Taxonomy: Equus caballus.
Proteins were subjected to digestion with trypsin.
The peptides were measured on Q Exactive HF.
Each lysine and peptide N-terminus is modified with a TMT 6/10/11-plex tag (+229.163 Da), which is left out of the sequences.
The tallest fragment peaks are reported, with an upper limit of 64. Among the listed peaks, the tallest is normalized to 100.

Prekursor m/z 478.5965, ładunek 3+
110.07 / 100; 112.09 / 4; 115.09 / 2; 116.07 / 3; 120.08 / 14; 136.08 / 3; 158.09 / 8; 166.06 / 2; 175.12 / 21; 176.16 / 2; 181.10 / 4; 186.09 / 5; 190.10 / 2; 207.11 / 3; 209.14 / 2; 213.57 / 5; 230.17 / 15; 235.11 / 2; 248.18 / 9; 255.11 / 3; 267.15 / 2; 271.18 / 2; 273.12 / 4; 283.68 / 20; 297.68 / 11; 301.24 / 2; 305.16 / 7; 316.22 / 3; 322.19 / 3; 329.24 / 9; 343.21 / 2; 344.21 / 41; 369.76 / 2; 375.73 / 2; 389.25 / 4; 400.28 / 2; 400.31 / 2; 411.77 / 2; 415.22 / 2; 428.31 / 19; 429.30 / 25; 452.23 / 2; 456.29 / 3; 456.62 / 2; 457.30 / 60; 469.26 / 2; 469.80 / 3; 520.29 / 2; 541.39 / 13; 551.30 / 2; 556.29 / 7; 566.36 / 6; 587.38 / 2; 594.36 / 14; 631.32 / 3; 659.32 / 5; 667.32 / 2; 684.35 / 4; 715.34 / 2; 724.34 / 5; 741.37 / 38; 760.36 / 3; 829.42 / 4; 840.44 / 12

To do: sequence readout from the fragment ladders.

Precursor m/z 478.5965, charge 3+, neutral mass 1432.768 Da.

y ions: C-terminus first, starting mass water plus a proton (19.018):
y1 175.12: +156.10 = R
y2 322.19: +147.07 = F
y3 469.26: +147.07 = F
y4 556.29: +87.03 = S
y5 684.35: +128.06 = Q
y6 741.37: +57.02 = G
y7 840.44: +99.07 = V
From the last y ion to the whole peptide (MH+): 593.33 = an unassigned stretch

b ladder (N-terminus first), start = proton (1.007):
b1 344.21: +343.20 = N with the terminal +229.16
b2 457.30: +113.09 = L/I
b3 594.36: +137.06 = H

For the matched peptide, NIHVGQSFFR, the calculated mass is 1432.778 Da. The mass differences alone cannot distinguish L from I.

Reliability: almost certain
Fragment annotation: {"175.12": "y1", "322.19": "y2", "469.26": "y3", "556.29": "y4", "684.35": "y5", "741.37": "y6", "840.44": "y7", "344.21": "b1", "457.30": "b2", "594.36": "b3", "297.68": "b3^2", "375.73": "b5^2", "158.09": "y1-17", "305.16": "y2-17", "452.23": "y3-17", "667.32": "y5-17", "724.34": "y6-17", "316.22": "a1", "429.30": "a2", "566.36": "a3", "186.09": "internal GQ", "207.11": "internal SF-28", "235.11": "internal SF", "255.11": "internal GQS-18", "273.12": "internal GQS", "110.07": "imm H", "112.09": "imm R-17", "120.08": "imm F", "230.17": "intact tag"}